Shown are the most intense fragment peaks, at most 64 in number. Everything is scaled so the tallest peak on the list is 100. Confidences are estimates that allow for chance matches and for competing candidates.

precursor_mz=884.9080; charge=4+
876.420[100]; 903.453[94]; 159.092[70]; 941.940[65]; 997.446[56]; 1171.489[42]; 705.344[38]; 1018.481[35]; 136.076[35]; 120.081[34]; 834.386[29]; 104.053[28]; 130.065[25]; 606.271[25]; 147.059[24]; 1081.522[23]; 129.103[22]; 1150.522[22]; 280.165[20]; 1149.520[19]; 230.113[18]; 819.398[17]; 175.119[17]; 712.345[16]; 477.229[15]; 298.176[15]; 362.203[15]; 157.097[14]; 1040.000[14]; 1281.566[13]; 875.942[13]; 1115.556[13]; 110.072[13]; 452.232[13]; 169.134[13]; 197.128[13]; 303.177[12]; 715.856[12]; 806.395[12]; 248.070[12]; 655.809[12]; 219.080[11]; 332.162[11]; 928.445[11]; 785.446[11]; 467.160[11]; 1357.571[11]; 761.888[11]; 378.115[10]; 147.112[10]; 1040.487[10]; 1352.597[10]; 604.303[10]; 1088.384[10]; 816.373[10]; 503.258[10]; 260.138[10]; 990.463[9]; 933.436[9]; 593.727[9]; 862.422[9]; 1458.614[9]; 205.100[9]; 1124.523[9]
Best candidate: SMLLNYQHHWIVDNMPVTWC[+71.0371]YEVEDSQK [0.90]
Modifications: propionamide on C20
Elemental formula: C158H230N40O47S3
Calculated monoisotopic mass: 3535.5999 Da
Bond coverage: 21 of 27
Protein's organism: Mus musculus
Measured neutral mass: 3535.603 Da
Residues the ladder does not order: L4-H9, S26-Q27
What each peak is: {"104.053": "immonium M", "110.072": "immonium H", "129.103": "y1-H2O", "136.076": "immonium Y", "147.112": "y1", "159.092": "immonium W", "169.134": "internal-PV-CO", "197.128": "internal-PV", "219.080": "b2", "230.113": "y4-H2O²⁺", "280.165": "internal-PVT-H2O", "298.176": "internal-PVT", "332.162": "b3", "362.203": "y3", "467.160": "internal-C[+71.0371]YE", "477.229": "y4", "606.271": "y5", "655.809": "b10²⁺", "705.344": "y6", "712.345": "b11²⁺", "761.888": "b12²⁺", "816.373": "y7-H2O", "819.398": "b13²⁺", "834.386": "y7", "876.420": "b14²⁺", "933.436": "b15-NH3²⁺", "941.940": "b15²⁺", "990.463": "b16²⁺", "997.446": "y8", "1040.000": "b17²⁺", "1081.522": "b18-H2O²⁺", "1124.523": "b9", "1150.522": "y27³⁺", "1171.489": "y9", "1357.571": "y10", "1458.614": "y11"}

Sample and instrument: Source organism: Mus musculus. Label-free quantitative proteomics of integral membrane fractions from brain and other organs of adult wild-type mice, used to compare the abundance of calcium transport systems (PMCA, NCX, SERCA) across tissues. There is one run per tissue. Recorded for this sample: genotype: wild type; material: intestine; extract: integral membrane fraction (carbonate-extracted); time: adult. The sample was digested using trypsin.